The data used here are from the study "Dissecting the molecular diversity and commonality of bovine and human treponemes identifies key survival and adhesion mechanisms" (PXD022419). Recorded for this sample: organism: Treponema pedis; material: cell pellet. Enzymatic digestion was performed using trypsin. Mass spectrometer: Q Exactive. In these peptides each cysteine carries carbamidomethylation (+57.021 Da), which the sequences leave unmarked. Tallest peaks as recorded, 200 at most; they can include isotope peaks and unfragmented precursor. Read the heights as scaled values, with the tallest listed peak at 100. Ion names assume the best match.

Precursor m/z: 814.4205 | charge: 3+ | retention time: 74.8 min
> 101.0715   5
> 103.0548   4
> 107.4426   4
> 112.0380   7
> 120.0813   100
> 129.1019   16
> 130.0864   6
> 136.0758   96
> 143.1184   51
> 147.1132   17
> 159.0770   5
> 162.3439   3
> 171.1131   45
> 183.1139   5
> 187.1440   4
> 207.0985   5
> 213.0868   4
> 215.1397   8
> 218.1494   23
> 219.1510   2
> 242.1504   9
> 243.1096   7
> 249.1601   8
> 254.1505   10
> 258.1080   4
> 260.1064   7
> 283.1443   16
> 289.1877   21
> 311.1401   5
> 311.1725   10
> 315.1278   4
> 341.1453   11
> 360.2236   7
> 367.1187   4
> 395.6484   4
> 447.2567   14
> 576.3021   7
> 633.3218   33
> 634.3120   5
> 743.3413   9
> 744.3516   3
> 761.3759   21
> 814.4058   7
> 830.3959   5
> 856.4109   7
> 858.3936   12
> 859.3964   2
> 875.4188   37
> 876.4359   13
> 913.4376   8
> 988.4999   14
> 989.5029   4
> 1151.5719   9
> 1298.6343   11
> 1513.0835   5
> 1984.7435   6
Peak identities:
ion	m/z
y1+ +K	147.1132
y2+ +A	218.1494
y3+ +A	289.1877
y4+ +A	360.2236
y5+ +S	447.2567
y6+ +E	576.3021
y7+ +G	633.3218
y8+ +Q	761.3759
y9+ +N	875.4188
y10+ +L	988.4999
y11+ +Y	1151.5719
y12+ +F	1298.6343
b2+ +AV	171.1131
b3+ +A	242.1504
b8+	830.3959
y1-H2O+	129.1019
y1-NH3+	130.0864
y9-NH3+	858.3936
b4-H2O+	311.1725
b9-H2O+	913.4376
a2+	143.1184
internal AS	159.0770
internal TL-CO	187.1440
internal TL	215.1397
internal NQ	243.1096
internal QE	258.1080
internal MQ	260.1064
internal FY-CO	283.1443
internal FY	311.1401
internal QGE	315.1278
Q immonium	101.0715
F immonium	120.0813
Y immonium	136.0758
y2+ isotope	219.1510
y9-NH3+ isotope	859.3964
y10+ isotope	989.5029
Likeliest peptide: AVASLMQETLVFYLNQGESAAAK
Conf.: very high, 99%
Modified residues: none | Molecular formula: C108H173N27O35S | Calculated mass: 2440.2308 Da | Mass error: +3.6 ppm | Explained intensity: 84% | Observed mass: 2440.240 Da | Residues whose order the peaks leave open: A1-V2, S4-E8, T9-V11